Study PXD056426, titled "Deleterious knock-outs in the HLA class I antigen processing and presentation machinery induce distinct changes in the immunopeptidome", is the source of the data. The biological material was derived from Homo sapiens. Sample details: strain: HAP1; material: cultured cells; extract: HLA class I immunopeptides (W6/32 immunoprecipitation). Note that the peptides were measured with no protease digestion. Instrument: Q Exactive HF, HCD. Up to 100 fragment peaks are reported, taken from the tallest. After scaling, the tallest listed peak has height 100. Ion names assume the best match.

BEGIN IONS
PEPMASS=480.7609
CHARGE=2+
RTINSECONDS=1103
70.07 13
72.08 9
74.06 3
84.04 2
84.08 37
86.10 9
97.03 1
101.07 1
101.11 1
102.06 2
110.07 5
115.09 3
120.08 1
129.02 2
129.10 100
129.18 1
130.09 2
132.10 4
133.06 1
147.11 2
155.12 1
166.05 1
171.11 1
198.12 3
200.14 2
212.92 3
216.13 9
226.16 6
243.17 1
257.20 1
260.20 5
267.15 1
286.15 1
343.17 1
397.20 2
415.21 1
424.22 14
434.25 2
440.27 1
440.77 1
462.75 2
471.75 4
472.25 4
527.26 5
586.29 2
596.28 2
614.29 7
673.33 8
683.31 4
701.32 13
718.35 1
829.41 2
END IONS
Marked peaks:
- 70.07: imm P
- 84.04: imm E-H2O
- 84.08: imm K-NH3
- 86.10: imm L/I
- 101.11: imm K
- 102.06: imm E
- 132.10: y1
- 243.17: y2-NH3
- 260.20: y2
- 286.15: b2
- 343.17: b3
- 415.21: b8^2
- 471.75: parent-H2O^2
- 472.25: parent-NH3^2
- 527.26: b5
- 586.29: a6
- 596.28: b6-H2O
- 614.29: b6
- 673.33: a7
- 683.31: b7-H2O
- 701.32: b7
- 829.41: b8
Best candidate: REGPSSSKL
How sure: 99%
Molecular formula: C39H69N13O15
Calculated mass: 959.5036 Da
Source protein: Protein deacetylase HDAC6 (HDAC6, Q9UBN7)
Position in protein: 842-850
Species: Homo sapiens
Neutral mass: 959.507 Da